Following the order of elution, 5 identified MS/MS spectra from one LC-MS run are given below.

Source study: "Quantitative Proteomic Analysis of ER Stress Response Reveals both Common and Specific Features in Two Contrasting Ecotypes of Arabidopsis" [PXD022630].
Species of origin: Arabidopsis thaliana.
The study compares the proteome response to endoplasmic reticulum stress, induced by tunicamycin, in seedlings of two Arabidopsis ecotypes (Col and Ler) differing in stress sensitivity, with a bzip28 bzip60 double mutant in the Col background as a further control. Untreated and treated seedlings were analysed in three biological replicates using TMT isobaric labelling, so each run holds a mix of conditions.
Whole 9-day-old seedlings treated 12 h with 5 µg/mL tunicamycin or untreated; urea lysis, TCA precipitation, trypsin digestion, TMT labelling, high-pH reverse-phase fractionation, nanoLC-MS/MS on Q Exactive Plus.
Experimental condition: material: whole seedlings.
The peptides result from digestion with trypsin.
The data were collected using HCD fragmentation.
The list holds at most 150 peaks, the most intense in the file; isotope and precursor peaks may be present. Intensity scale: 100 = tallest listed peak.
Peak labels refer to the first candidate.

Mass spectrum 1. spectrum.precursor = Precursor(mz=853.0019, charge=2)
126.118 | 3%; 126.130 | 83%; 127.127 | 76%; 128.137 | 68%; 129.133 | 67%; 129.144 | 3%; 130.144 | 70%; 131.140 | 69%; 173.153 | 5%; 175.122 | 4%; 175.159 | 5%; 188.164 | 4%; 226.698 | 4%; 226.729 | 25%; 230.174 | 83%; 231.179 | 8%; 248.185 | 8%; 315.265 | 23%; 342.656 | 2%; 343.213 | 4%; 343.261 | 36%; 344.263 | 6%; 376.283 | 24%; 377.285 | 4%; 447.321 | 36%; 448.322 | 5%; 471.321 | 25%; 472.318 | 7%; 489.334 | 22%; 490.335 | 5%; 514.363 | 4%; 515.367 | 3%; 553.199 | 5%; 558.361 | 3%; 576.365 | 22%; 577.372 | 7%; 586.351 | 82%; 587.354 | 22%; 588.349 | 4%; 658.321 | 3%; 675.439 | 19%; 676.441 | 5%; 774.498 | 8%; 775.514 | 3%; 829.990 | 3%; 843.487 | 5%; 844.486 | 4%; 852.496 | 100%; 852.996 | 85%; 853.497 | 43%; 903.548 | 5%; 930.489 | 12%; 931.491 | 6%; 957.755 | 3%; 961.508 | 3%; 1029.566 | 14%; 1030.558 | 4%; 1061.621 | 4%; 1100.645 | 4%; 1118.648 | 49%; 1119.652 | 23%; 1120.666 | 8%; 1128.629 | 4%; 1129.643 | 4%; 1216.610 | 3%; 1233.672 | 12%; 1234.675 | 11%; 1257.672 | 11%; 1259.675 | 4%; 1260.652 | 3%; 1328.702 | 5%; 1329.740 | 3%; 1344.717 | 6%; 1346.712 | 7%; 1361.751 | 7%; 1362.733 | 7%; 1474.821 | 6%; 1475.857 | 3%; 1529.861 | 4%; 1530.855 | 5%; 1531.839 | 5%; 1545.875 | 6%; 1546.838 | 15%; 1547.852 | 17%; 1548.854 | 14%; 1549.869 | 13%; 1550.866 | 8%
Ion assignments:
* 376.283 = y1 +K[TMT6plex]
* 447.321 = y2 +A
* 576.365 = y3 +E
* 675.439 = y4 +V
* 774.498 = y5 +V
* 903.548 = y6 +E
* 1061.621 = y8 +GT
* 1118.648 = y9 +G
* 1233.672 = y10 +N[Deamidated]
* 343.261 = b1 +[TMT6plex]-I
* 471.321 = b2 +Q
* 586.351 = b3 +N[Deamidated]
* 930.489 = b7
* 1029.566 = b8 +V
* 1128.629 = b9 +V
* 1257.672 = b10 +E
* 1328.702 = b11 +A
* 1100.645 = y9-H2O
* 1344.717 = y11-NH3
* 315.265 = a1
* 558.361 = a3
* 843.487 = precursor-H2O++
* 852.496 = precursor++
* 230.174 = cleaved tag
* 126.118 = reporter ion
* 126.130 = reporter ion
* 127.127 = reporter ion
* 128.137 = reporter ion
* 129.133 = reporter ion
* 129.144 = reporter ion
* 130.144 = reporter ion
* 131.140 = reporter ion
* 231.179 = cleaved tag M+1
* 344.263 = b1 M+1
* 377.285 = y1 M+1
* 448.322 = y2 M+1
* 472.318 = b2 M+1
* 577.372 = y3 M+1
* 587.354 = b3 M+1
* 588.349 = b3 M+2
* 676.441 = y4 M+1
* 775.514 = y5 M+1
* 852.996 = precursor++ M+1
* 853.497 = precursor++ M+2
* 931.491 = b7 M+1
* 1030.558 = b8 M+1
* 1119.652 = y9 M+1
* 1120.666 = y9 M+2
* 1129.643 = b9 M+1
* 1234.675 = y10 M+1
Leading candidate: [TMT6plex]-IQN[Deamidated]GGTEVVEAK[TMT6plex] via the M+1 peak
Match confidence: probable, 90%
Formula: C68[13C]8H128N16[15N]2O25; Explained intensity: 84%; Neutral mass: 1703.989 Da (M+1 peak)

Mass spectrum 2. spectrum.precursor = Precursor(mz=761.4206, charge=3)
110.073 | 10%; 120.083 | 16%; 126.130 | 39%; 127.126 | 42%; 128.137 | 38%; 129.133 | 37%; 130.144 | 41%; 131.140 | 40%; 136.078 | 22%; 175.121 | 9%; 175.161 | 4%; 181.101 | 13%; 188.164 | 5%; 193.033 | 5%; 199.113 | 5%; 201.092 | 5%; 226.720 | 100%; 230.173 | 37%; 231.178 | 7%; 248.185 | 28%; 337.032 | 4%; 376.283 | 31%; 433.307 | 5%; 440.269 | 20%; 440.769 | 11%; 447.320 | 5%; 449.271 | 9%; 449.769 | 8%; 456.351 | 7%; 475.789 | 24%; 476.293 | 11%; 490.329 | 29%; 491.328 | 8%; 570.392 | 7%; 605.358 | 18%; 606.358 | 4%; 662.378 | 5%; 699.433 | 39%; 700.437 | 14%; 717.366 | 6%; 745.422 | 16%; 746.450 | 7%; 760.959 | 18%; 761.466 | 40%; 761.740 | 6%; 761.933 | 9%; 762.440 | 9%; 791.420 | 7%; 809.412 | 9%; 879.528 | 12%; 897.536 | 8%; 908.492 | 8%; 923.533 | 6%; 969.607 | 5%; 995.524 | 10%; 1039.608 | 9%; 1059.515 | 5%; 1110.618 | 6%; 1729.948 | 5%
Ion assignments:
* 376.283 = y1 +K[TMT6plex]
* 490.329 = y2 +N
* 605.358 = y3 +N[Deamidated]
* 809.412 = y5 +GM[Oxidation]
* 1059.515 = y7 +SY
* 456.351 = b2 +[TMT6plex]-II
* 570.392 = b3 +N
* 699.433 = b4 +E
* 897.536 = b6 +PT
* 1039.608 = b8 +AA
* 745.422 = y5-CH4SO
* 908.492 = y6-CH4SO
* 995.524 = y7-CH4SO
* 879.528 = b6-H2O
* 136.078 = imm Y
* 230.173 = cleaved tag
* 126.130 = reporter ion
* 127.126 = reporter ion
* 128.137 = reporter ion
* 129.133 = reporter ion
* 130.144 = reporter ion
* 131.140 = reporter ion
* 231.178 = cleaved tag M+1
* 491.328 = y2 M+1
* 606.358 = y3 M+1
* 700.437 = b4 M+1
Leading candidate: [TMT6plex]-IINEPTAAALSYGM[Oxidation]N[Deamidated]NK[TMT6plex]
Match confidence: probable, 95%
Formula: C94[13C]8H166N22[15N]2O32S; Mass error: +16.2 ppm; Explained intensity: 56%; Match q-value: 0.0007; Neutral mass: 2281.240 Da

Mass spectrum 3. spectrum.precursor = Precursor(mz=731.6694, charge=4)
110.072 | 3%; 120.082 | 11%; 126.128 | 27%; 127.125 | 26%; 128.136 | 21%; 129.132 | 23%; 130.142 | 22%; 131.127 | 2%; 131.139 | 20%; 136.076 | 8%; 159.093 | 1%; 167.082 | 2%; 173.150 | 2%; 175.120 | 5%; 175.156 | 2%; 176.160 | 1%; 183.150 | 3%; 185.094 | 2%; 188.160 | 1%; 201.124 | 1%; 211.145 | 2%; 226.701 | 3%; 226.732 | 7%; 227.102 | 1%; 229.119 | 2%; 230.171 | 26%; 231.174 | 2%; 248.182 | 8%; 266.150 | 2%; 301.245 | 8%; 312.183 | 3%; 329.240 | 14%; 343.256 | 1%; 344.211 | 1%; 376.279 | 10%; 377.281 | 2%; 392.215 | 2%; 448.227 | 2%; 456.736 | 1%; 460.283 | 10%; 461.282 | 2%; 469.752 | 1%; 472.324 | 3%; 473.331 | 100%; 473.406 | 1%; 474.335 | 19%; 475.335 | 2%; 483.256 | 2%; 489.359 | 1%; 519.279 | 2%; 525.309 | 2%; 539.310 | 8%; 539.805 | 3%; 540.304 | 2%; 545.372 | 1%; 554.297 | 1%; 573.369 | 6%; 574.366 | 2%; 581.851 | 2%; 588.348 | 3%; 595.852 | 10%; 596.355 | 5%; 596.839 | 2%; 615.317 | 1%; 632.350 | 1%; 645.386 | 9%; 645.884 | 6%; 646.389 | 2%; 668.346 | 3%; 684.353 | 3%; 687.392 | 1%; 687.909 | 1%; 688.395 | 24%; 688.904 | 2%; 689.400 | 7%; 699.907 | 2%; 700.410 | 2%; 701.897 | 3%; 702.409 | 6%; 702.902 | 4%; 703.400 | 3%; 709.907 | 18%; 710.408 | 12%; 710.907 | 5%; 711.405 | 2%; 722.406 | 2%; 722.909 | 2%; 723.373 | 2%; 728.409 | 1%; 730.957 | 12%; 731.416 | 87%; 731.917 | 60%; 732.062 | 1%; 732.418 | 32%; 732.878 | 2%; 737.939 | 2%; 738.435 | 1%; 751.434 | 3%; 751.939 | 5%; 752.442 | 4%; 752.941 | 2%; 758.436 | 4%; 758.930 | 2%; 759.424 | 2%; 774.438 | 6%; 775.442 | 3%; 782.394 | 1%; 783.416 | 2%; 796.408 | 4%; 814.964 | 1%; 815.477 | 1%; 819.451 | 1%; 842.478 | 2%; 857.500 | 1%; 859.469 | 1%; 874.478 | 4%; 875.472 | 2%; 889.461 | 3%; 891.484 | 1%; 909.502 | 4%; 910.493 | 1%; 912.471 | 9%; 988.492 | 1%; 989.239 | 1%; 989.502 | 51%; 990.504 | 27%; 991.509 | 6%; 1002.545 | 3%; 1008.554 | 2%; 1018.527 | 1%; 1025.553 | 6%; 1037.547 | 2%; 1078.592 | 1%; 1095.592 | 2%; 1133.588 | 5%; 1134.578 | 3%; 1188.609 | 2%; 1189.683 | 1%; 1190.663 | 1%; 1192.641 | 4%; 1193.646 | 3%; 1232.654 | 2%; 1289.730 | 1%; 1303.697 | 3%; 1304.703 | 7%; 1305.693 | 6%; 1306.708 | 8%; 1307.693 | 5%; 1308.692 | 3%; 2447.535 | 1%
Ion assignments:
* 175.120 = y1 +R
* 312.183 = y2 +H
* 554.297 = y4 +LE
* 668.346 = y5 +N
* 796.408 = y6 +Q
* 266.150 = y6+++
* 909.502 = y7 +L
* 1008.554 = y8 +V
* 1095.592 = y9 +S
* 1192.641 = y10 +P
* 596.839 = y10++
* 539.310 = b5++
* 1190.663 = b6 +I
* 595.852 = b6++
* 1289.730 = b7 +V
* 645.386 = b7++
* 709.907 = b8++ +E
* 758.436 = b9++ +P
* 814.964 = b10++ +L
* 891.484 = y7-H2O
* 1078.592 = y9-NH3
* 857.500 = y15-H2O++
* 1232.654 = b18-NH3++
* 110.072 = imm H
* 230.171 = cleaved tag
* 126.128 = reporter ion
* 127.125 = reporter ion
* 128.136 = reporter ion
* 129.132 = reporter ion
* 130.142 = reporter ion
* 131.139 = reporter ion
* 231.174 = cleaved tag M+1
* 539.805 = b5++ M+1
* 540.304 = b5++ M+2
* 596.355 = b6++ M+1
* 645.884 = b7++ M+1
* 646.389 = b7++ M+2
* 710.408 = b8++ M+1
* 710.907 = b8++ M+2
* 711.405 = b8++ M+3
* 758.930 = b9++ M+1
* 759.424 = b9++ M+2
* 815.477 = b10++ M+1
* 910.493 = y7 M+1
* 1193.646 = y10 M+1
Leading candidate: [TMT6plex]-MK[TMT6plex]ETEIVEPLTPSVLQNLEHR via the M+2 peak
Match confidence: secure, 99%
Formula: C123[13C]8H219N31[15N]2O39S; Explained intensity: 30%; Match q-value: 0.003; Neutral mass: 2922.648 Da (M+2 peak)

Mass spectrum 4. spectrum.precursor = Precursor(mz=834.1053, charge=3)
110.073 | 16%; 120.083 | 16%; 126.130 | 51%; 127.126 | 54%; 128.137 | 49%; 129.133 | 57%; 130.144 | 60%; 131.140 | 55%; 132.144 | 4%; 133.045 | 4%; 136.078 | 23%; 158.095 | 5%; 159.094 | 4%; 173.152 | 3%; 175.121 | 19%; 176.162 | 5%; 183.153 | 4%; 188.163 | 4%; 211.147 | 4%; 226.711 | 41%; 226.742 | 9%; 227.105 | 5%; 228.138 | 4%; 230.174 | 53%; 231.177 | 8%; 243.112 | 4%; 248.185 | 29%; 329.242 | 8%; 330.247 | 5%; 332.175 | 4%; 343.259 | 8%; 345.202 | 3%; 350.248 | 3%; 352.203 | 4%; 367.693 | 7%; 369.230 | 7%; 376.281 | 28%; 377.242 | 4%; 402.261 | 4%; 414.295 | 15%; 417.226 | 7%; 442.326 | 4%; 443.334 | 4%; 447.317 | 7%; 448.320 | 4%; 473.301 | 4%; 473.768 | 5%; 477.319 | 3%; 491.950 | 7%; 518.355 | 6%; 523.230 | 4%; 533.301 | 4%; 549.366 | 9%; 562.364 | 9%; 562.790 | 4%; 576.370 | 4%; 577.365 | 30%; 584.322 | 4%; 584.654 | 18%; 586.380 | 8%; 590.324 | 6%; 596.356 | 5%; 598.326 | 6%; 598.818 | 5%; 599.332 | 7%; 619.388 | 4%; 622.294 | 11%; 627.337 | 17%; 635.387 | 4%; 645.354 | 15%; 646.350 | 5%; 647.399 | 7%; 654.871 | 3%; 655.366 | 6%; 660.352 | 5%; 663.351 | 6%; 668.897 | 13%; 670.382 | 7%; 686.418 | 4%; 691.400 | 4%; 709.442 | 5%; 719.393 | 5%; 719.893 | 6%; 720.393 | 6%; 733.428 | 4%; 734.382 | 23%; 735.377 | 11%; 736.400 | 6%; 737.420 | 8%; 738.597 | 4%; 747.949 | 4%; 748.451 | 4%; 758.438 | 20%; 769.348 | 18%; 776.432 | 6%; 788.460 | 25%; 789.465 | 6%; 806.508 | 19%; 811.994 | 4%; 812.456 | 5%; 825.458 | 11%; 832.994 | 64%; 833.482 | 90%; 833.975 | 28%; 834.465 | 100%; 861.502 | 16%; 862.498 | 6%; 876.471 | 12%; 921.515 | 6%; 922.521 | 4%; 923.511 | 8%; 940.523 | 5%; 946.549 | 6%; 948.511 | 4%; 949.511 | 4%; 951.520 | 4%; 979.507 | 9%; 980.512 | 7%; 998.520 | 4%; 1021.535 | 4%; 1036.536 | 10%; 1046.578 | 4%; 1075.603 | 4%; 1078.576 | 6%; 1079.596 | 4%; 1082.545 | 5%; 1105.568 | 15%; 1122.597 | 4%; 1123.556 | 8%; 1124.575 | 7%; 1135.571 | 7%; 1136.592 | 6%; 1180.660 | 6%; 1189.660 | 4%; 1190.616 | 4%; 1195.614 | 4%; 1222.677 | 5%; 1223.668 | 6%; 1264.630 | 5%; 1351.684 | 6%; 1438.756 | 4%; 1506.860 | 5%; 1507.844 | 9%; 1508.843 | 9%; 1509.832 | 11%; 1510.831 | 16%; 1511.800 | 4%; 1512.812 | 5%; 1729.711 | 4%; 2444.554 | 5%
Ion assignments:
* 376.281 = y1 +K[TMT6plex]
* 562.364 = y2 +W
* 691.400 = y3 +E
* 788.460 = y4 +P
* 951.520 = y5 +Y
* 533.301 = y6++ +N
* 1122.597 = y7 +G
* 1264.630 = y9 +AA
* 402.261 = b2 +[TMT6plex]-AT
* 645.354 = b4 +QD
* 758.438 = b5 +L
* 921.515 = b6 +Y
* 1036.536 = b7 +D
* 1123.556 = b8 +S
* 627.337 = b4-H2O
* 1105.568 = b8-H2O
* 243.112 = internal AGN
* 136.078 = imm Y
* 159.094 = imm W
* 230.174 = cleaved tag
* 126.130 = reporter ion
* 127.126 = reporter ion
* 128.137 = reporter ion
* 129.133 = reporter ion
* 130.144 = reporter ion
* 131.140 = reporter ion
* 132.144 = reporter ion M+1
* 231.177 = cleaved tag M+1
* 646.350 = b4 M+1
* 789.465 = y4 M+1
* 922.521 = b6 M+1
* 1124.575 = b8 M+1
Leading candidate: [TMT6plex]-ATQDLYDSIAAGNYPEWK[TMT6plex]
Match confidence: secure, 99%
Formula: C108[13C]8H172N24[15N]2O35; Mass error: +10.1 ppm; Explained intensity: 36%; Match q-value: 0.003; Neutral mass: 2499.294 Da

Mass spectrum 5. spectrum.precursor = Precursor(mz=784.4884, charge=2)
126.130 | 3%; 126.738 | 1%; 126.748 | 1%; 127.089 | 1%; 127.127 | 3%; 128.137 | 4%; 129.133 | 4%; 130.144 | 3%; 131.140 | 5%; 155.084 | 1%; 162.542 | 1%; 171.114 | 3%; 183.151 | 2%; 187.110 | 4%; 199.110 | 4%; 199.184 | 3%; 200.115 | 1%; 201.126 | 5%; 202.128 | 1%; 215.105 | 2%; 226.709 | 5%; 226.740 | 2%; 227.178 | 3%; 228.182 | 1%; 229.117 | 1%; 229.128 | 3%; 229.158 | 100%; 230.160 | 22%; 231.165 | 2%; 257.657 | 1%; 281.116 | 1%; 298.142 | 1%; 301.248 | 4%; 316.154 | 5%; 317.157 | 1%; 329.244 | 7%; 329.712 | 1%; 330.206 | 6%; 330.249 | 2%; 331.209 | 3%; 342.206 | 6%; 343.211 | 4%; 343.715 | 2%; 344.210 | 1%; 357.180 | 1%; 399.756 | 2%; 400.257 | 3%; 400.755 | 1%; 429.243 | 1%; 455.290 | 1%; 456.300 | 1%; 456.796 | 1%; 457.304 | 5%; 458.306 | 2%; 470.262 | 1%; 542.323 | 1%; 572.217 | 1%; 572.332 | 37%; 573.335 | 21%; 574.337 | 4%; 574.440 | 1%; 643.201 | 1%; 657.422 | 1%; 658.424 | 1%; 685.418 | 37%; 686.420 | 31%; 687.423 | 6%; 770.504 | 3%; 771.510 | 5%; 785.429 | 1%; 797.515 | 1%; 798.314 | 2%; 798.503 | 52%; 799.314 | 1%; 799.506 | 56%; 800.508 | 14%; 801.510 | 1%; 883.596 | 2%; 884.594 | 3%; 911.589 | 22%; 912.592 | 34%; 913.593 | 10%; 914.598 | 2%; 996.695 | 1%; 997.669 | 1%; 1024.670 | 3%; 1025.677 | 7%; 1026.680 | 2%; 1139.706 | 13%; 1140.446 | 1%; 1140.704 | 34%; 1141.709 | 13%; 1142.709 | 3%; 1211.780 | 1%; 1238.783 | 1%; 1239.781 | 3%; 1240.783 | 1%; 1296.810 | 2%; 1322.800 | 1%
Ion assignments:
* 229.158 = y2 +PL
* 330.206 = y3 +T
* 329.244 = b1 +[TMT6plex]-V
* 457.304 = b2 +Q
* 572.332 = b3 +D
* 685.418 = b4 +L
* 798.503 = b5 +L
* 911.589 = b6 +L
* 1024.670 = b7 +L
* 1139.706 = b8 +D
* 1238.783 = b9 +V
* 1322.800 = b10-NH3
* 301.248 = a1
* 657.422 = a4
* 770.504 = a5
* 883.596 = a6
* 171.114 = internal TP-CO
* 187.110 = internal DV-CO
* 199.110 = internal TP
* 199.184 = internal LL-CO
* 201.126 = internal VT
* 215.105 = internal DV
* 227.178 = internal LL
* 298.142 = internal DVT-H2O
* 316.154 = internal DVT
* 342.206 = internal DLL
* 357.180 = internal QDL
* 429.243 = internal LDVT
* 455.290 = internal DLLL
* 470.262 = internal QDLL
* 126.130 = reporter ion
* 127.127 = reporter ion
* 128.137 = reporter ion
* 129.133 = reporter ion
* 130.144 = reporter ion
* 131.140 = reporter ion
* 200.115 = internal TP M+1
* 202.128 = internal VT M+1
* 228.182 = internal LL M+1
* 230.160 = y2 M+1
* 231.165 = y2 M+2
* 317.157 = internal DVT M+1
* 330.249 = b1 M+1
* 331.209 = y3 M+1
* 456.300 = internal DLLL M+1
* 458.306 = b2 M+1
* 573.335 = b3 M+1
* 574.337 = b3 M+2
* 658.424 = a4 M+1
* 686.420 = b4 M+1
* 687.423 = b4 M+2
Leading candidate: [TMT6plex]-VQDLLLLDVTPL
Match confidence: secure, 99%
Formula: C70[13C]4H127N14[15N]O21; Mass error: +11.9 ppm; Explained intensity: 66%; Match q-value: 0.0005; Neutral mass: 1566.962 Da